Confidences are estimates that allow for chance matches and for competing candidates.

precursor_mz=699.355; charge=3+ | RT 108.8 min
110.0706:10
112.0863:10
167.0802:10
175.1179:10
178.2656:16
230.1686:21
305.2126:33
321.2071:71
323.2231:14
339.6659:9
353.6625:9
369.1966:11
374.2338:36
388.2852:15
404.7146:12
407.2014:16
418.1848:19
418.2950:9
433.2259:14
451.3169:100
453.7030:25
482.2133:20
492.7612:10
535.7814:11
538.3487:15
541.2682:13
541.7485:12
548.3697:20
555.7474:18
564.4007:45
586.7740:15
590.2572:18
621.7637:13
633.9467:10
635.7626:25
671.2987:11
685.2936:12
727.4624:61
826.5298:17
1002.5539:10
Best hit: (tmtpro)-S(ph)PHEAGFC(cam)VYLK(tmtpro) (99%)
Mods: a TMTpro tag on the N-terminus, phosphorylation on S1, carbamidomethylation on C8 and a TMTpro tag on K12 | Formula: C80[13C]14H145N18[15N]4O27PS | Calculated monoisotopic mass: 2095.0459 Da | Matched intensity: 55% | Cleavages seen: 9 of 11 | Measured neutral mass: 2095.043 Da | Residues whose order the peaks leave open: S1-H3
Labelled peaks: y1 (451.3169) | y2 (564.4007) | y3 (727.4624) | y4 (826.5298) | b3++ (353.6625) | b4++ (418.1848) | b5++ (453.7030) | b6++ (482.2133) | b7++ (555.7474) | b8++ (635.7626) | b9++ (685.2936) | b4-H3PO4++ (369.1966) | b5-H3PO4++ (404.7146) | b6-H3PO4++ (433.2259) | b8-H3PO4++ (586.7740) | a2 (541.2682) | H immonium (110.0706) | tag ion (305.2126)

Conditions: Experimental condition: fraction: 6. Digestion was done with trypsin. Fragmentation | HCD.